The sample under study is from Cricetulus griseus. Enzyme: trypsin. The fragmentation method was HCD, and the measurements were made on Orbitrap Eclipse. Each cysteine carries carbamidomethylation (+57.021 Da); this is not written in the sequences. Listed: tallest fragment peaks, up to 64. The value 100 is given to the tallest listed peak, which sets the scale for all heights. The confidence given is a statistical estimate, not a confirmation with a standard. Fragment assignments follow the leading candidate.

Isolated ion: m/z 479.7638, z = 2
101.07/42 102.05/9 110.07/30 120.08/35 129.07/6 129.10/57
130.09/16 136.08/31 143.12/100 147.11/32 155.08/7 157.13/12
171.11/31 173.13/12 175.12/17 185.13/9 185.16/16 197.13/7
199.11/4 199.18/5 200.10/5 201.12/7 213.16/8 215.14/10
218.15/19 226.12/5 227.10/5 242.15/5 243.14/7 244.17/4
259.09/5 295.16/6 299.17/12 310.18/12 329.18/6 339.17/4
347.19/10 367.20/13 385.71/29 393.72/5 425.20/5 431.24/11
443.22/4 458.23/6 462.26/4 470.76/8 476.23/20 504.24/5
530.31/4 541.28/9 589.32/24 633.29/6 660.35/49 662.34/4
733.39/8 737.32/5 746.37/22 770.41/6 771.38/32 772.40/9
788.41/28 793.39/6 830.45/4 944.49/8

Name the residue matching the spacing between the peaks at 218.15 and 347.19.
Gap of 129.04 observed, consistent with residue mass 129.04 for glutamate (E).

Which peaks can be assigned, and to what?
y1 +K 147.11 | y2 +A 218.15 | y3 +E 347.19 | y4 +E 476.23 | y5 +L 589.32 | y5(2+) 295.16 | y6 +A 660.35 | y7 +Q 788.41 | b2 +GL 171.11 | b3 +Q 299.17 | y1-H2O 129.10 | y1-NH3 130.09 | y2-NH3 201.12 | y3-H2O 329.18 | y4-H2O 458.23 | y7-H2O 770.41 | y7-NH3 771.38 | y7-H2O(2+) 385.71 | a2 143.12 | p-H2O(2+) 470.76 | internal AL-CO 157.13 | internal AL 185.13 | internal QA 200.10 | internal LE-CO 215.14 | internal LQ 242.15 | internal LE 243.14 | internal EE 259.09 | imm Q 101.07 | imm E 102.05

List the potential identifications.
GLQALEEAK [very strong, 99%]